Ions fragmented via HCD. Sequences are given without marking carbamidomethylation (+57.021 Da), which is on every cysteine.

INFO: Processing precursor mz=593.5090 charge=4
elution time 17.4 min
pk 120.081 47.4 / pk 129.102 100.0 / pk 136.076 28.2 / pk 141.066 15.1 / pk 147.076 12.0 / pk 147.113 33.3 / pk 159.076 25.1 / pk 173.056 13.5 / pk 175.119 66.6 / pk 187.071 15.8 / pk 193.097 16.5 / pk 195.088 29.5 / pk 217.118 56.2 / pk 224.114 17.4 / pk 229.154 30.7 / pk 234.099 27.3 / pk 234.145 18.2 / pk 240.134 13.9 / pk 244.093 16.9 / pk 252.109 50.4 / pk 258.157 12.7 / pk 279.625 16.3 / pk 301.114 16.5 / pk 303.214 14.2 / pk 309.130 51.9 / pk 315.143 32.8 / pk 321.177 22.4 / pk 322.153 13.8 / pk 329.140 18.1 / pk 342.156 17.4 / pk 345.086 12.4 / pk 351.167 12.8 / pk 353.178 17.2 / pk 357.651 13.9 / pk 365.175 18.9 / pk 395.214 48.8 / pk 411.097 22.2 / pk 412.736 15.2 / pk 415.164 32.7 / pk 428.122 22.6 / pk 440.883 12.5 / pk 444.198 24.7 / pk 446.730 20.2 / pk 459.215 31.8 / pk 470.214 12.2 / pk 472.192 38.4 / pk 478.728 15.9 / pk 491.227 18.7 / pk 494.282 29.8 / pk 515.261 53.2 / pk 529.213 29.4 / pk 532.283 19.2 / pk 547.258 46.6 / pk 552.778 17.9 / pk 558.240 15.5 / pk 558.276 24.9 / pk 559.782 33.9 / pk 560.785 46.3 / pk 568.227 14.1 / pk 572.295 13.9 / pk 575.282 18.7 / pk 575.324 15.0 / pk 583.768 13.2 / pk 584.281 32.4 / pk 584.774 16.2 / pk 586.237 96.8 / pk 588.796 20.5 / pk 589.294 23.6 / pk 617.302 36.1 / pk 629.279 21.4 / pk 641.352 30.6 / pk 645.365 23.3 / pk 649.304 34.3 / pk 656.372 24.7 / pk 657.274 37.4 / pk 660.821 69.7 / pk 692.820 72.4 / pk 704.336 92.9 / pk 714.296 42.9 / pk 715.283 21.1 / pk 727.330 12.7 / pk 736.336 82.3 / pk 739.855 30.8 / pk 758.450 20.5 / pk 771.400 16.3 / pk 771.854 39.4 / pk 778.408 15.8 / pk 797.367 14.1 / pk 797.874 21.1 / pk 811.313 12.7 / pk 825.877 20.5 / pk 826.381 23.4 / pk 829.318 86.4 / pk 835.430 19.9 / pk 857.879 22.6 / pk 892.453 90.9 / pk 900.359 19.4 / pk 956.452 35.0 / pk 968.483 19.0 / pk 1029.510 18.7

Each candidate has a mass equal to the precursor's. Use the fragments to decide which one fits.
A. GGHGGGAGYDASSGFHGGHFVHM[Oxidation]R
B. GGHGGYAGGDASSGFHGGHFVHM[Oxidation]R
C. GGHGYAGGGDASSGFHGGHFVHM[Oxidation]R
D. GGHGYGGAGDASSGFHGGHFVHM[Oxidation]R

GGHGYGGAGDASSGFHGGHFVHM[Oxidation]R (D). b and y ions with a match: 21 for A, 25 for B, 25 for C and 27 for D.

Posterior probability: 0.99
Fragment matches: 120.081 -> F immonium; 136.076 -> Y immonium; 141.066 -> internal AS-H2O; 159.076 -> internal AS; 173.056 -> internal GD; 175.119 -> y1; 187.071 -> internal DA; 195.088 -> internal GH; 224.114 -> a3; 234.099 -> b3-H2O; 244.093 -> internal AGD; 252.109 -> b3; 258.157 -> y2-CH4SO; 301.114 -> internal GAGD; 309.130 -> b4; 321.177 -> y5-CH4SO++; 322.153 -> y2; 329.140 -> b8++; 342.156 -> internal GFH; 353.178 -> y5++; 357.651 -> b9++; 365.175 -> y9+++; 395.214 -> y3-CH4SO; 415.164 -> b10++; 444.198 -> a5; 446.730 -> y8-CH4SO++; 459.215 -> y3; 470.214 -> y8-NH3++; 472.192 -> b5; 478.728 -> y8++; 491.227 -> y13+++; 494.282 -> y4-CH4SO; 515.261 -> y9-CH4SO++; 529.213 -> b6; 547.258 -> y9++; 558.240 -> a7; 558.276 -> y4; 568.227 -> b7-H2O; 586.237 -> b7; 617.302 -> y11-CH4SO++; 629.279 -> a8; 641.352 -> y5-CH4SO; 649.304 -> y11++; 657.274 -> b8; 660.821 -> y12-CH4SO++; 692.820 -> y12++; 704.336 -> y13-CH4SO++; 714.296 -> b9; 727.330 -> y13-H2O++; 736.336 -> y13++; 739.855 -> y14-CH4SO++; 771.854 -> y14++; 778.408 -> y6-CH4SO; 811.313 -> b10-H2O; 825.877 -> y16-CH4SO++; 826.381 -> y16-CH4SO++ isotope; 829.318 -> b10; 835.430 -> y7-CH4SO; 857.879 -> y16++; 892.453 -> y8-CH4SO; 900.359 -> b11; 956.452 -> y8; 1029.510 -> y9-CH4SO